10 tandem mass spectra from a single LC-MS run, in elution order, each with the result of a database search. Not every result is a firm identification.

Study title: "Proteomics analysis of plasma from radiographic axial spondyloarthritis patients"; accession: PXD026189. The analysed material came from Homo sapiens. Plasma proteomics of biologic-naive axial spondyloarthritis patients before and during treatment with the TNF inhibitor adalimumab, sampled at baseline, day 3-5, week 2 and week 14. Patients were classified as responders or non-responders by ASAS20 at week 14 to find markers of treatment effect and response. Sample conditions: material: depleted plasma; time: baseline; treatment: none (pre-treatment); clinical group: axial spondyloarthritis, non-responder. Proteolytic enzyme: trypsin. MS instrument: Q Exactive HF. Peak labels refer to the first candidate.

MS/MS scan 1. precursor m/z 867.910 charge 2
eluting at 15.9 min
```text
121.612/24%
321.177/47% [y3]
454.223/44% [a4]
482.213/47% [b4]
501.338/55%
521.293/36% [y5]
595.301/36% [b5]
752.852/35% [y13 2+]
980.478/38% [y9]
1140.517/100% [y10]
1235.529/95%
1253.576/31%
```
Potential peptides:
1. VMNHIC[Carbamidomethyl]SKQ[Deamidated]DSISSK: moderate

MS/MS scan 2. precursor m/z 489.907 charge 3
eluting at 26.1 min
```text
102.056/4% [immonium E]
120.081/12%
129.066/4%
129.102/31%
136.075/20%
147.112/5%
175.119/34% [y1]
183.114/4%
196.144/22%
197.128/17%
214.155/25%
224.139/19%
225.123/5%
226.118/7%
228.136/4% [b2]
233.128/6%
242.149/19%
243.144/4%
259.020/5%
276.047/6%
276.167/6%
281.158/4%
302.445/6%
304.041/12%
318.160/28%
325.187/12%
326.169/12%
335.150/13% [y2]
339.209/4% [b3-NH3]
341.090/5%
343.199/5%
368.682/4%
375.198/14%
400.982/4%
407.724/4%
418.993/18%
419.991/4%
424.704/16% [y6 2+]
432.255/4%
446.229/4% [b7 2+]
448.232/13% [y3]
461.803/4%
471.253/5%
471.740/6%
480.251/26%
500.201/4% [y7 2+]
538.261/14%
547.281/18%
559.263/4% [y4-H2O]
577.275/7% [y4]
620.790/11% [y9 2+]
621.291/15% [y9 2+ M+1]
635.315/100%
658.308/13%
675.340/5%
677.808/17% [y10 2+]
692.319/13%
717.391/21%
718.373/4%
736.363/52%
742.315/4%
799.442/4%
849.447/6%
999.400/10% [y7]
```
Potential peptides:
1. LNKLC[Trioxidation]RDELC[Carbamidomethyl]R: high
Intensity explained: 20%

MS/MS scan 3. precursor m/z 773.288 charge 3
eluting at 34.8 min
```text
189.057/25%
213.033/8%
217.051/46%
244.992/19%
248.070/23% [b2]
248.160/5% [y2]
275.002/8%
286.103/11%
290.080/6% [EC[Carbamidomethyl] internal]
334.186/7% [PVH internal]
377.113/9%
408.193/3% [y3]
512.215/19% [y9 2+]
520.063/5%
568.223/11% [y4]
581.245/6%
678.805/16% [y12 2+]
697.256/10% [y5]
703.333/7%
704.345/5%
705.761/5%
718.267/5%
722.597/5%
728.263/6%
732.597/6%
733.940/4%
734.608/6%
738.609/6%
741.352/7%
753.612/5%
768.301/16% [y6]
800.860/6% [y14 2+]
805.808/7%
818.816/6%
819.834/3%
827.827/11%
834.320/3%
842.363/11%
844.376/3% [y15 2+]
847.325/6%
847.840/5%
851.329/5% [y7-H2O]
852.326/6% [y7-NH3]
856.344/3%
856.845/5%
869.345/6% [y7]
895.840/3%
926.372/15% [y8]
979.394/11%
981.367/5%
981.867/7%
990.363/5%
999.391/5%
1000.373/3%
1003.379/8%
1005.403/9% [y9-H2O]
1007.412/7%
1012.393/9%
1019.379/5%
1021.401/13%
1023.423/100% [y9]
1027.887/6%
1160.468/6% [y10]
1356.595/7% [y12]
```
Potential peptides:
1. SC[Carbamidomethyl]ESNSPFPVHPGTAEC[Carbamidomethyl]C[Carbamidomethyl]TK + an iron(III) ion in place of three protons (+52.911 Da) (site open): high

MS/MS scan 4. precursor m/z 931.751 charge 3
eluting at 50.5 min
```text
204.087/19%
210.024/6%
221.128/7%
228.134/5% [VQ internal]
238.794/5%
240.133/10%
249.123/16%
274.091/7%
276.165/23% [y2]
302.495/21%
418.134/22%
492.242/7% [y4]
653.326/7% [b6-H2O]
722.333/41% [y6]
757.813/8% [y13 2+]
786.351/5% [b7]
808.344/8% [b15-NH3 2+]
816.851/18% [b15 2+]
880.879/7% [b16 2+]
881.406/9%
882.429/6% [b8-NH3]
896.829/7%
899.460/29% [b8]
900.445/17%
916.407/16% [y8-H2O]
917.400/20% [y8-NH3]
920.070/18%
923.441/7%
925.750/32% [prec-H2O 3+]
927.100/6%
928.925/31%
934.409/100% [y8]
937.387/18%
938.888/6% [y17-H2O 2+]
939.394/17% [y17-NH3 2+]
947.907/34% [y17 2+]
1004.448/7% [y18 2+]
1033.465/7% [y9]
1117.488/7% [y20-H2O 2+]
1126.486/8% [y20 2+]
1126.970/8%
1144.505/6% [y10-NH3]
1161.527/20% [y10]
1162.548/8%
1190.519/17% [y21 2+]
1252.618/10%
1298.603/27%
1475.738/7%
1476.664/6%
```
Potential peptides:
1. EGVQKEDIPPADLSDQVPDTESETR + a calcium ion in place of two protons (+37.947 Da) (site open): low

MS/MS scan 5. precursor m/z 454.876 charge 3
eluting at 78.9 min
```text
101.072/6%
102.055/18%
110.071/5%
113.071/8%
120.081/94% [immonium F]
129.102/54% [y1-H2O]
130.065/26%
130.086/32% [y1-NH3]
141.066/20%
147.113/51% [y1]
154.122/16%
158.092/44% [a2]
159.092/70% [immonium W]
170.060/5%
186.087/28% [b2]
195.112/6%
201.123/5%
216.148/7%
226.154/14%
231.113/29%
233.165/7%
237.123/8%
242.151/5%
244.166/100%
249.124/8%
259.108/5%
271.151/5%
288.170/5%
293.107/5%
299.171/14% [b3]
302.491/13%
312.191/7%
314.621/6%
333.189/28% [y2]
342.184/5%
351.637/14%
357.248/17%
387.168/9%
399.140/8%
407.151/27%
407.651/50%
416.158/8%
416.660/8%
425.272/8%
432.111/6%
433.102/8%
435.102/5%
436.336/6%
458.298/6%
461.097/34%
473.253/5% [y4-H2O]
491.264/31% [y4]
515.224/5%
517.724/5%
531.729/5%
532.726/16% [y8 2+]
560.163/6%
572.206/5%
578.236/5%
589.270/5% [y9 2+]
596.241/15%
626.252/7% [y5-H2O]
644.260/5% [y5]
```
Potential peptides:
1. NALFC[Carbamidomethyl]LESAWK and an aluminium ion in place of three protons (+23.958 Da), position not fixed by the fragments: high

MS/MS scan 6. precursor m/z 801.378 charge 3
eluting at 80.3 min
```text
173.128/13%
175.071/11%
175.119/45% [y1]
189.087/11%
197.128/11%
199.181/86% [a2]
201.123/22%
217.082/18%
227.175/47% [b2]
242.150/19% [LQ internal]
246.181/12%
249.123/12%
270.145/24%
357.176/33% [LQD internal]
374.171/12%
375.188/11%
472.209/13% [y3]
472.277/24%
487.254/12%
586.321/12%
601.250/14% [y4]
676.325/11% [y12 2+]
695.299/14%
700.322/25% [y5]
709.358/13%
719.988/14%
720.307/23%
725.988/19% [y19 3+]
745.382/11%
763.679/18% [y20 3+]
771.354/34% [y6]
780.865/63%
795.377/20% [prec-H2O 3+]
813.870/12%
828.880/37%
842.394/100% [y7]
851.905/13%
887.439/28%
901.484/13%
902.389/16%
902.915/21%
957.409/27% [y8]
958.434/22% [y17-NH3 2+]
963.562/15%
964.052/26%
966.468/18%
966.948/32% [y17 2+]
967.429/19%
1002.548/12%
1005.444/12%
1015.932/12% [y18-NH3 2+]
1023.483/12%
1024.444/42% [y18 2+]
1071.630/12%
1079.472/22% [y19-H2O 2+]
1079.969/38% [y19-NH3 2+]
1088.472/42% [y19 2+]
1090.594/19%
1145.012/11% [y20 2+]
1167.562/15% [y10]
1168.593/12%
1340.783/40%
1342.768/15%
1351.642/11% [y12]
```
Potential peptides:
1. LLQDEFPGIPSPLDAAVEC[Carbamidomethyl]HR and a potassium ion in place of a proton (+37.956 Da), position not fixed by the fragments: high

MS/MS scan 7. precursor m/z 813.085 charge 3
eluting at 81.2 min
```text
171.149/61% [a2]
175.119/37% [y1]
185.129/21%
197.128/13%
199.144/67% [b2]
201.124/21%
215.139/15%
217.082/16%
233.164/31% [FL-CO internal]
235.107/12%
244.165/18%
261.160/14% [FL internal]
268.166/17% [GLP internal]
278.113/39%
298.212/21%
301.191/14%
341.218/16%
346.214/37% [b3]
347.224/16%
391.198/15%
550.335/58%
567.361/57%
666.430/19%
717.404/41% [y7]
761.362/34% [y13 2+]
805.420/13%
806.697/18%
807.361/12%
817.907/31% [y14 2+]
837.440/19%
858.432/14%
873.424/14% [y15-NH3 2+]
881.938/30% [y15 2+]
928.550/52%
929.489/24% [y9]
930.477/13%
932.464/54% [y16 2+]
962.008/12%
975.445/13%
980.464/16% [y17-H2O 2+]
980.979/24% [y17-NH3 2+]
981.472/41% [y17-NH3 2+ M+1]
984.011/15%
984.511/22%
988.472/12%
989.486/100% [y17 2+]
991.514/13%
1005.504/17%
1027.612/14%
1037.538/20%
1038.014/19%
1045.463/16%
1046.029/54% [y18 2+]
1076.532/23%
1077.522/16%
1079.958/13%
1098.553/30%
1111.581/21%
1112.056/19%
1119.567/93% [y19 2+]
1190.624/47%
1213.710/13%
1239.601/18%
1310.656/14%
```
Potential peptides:
1. VVFLNTQLC[Carbamidomethyl]Q[Deamidated]FRPDAFGGLPR as its M+1 isotope: high
Intensity explained: 48%

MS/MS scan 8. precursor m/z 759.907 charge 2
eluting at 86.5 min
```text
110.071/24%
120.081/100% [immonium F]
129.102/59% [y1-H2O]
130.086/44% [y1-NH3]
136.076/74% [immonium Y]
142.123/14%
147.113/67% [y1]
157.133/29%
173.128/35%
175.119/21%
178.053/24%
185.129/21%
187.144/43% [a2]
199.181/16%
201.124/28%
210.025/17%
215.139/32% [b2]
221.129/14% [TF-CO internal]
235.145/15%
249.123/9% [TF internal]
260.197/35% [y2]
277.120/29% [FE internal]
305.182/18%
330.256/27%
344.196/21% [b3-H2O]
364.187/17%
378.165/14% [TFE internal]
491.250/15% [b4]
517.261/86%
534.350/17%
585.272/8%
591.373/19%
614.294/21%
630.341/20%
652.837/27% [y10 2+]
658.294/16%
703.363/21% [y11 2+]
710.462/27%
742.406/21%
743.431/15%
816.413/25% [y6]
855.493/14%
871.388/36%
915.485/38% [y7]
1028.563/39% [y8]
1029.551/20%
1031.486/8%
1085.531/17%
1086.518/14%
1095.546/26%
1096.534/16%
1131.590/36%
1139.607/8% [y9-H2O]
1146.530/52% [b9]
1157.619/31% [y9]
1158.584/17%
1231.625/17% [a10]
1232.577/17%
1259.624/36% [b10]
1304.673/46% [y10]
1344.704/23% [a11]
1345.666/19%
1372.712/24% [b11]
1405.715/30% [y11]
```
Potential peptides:
1. ITFELVYEELLK, carrying a sodium ion in place of a proton (+21.982 Da) at an undetermined site: high

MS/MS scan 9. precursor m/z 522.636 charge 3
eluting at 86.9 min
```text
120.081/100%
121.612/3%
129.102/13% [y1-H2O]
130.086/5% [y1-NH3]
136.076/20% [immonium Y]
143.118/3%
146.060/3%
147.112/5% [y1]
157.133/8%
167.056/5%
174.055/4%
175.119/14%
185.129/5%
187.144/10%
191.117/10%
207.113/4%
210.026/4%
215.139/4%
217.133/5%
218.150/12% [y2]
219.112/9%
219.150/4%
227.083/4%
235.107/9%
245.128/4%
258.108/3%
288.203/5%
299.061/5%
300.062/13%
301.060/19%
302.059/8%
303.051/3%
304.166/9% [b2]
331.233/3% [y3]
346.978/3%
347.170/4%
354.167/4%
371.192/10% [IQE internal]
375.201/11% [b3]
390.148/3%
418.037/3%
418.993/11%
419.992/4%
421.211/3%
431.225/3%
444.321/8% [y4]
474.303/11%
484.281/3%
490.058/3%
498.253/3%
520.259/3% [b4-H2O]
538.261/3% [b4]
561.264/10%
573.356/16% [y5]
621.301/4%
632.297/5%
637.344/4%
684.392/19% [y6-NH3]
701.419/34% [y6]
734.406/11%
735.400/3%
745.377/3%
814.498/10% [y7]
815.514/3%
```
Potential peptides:
1. LW[Trp->Kynurenin]AYLTIQELLAK: high
Intensity explained: 33%

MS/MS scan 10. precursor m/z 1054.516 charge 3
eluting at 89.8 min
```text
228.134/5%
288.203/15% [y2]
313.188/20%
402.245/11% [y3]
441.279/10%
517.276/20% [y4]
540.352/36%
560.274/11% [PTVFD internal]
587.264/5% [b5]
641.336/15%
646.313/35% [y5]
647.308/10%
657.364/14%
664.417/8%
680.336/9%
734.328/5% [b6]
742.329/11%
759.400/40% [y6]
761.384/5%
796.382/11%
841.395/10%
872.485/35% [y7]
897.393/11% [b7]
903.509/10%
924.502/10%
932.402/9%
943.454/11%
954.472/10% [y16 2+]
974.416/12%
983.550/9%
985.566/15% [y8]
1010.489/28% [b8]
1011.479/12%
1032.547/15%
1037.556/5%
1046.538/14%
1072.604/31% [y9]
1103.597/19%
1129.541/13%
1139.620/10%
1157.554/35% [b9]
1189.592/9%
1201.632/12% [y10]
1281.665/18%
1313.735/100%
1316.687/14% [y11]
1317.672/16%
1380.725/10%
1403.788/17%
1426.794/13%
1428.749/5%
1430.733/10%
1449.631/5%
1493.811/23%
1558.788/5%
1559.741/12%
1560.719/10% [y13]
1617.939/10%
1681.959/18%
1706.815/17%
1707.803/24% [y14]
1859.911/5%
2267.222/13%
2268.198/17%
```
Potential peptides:
1. DVDKEFYLFPTVFDEN[Deamidated]ESLLLEDNIR: moderate
2. DVDKEFYLFPTVFDENESLLLEDNIR as its M+1 isotope: very low
The extra dalton could be deamidation or an isotope peak.